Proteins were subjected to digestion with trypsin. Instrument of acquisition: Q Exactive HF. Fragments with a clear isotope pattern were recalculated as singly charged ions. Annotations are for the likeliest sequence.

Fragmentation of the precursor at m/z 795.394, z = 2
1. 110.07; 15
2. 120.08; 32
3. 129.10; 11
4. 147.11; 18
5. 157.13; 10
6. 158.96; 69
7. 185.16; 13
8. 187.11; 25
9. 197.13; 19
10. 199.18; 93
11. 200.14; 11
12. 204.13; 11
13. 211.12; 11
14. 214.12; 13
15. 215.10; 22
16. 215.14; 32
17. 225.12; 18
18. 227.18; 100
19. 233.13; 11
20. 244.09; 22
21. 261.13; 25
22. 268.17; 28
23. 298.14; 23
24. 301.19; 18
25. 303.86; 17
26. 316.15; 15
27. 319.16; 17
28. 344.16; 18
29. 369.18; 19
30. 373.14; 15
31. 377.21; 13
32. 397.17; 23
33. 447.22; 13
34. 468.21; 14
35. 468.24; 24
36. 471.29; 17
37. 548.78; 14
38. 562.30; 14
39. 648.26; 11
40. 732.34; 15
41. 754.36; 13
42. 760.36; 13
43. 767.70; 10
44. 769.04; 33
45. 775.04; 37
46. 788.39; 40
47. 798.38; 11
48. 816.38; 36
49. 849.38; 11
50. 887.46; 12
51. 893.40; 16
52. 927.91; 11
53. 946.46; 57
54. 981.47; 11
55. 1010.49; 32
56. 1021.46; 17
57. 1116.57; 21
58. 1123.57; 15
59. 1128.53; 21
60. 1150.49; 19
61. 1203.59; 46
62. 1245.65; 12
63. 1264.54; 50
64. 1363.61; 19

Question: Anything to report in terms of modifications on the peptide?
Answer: Affirmative: carbamidomethylation on C8.

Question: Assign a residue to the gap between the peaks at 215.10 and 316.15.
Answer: The gap is 101.05, which matches threonine (T), residue mass 101.05.

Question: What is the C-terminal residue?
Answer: Lysine (K).

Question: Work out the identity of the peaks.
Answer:
147.11  y1 +K
301.19  y3 +GP
471.29  y5 +GI
946.46  y9
1116.57  y11 +GI
1203.59  y12 +S
215.10  b2 +DV
316.15  b3 +T
129.10  y1-H2O
298.14  b3-H2O
369.18  b4-H2O
187.11  a2

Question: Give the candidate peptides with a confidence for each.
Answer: DVTASGIC[Carbamidomethyl]SDIGIGPK [0.99]

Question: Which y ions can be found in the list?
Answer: y1, y3, y5, y9, y11 and y12.

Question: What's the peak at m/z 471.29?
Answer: The identity of the m/z 471.29 peak is y5: the last 5 residues (GIGPK), charge 1+.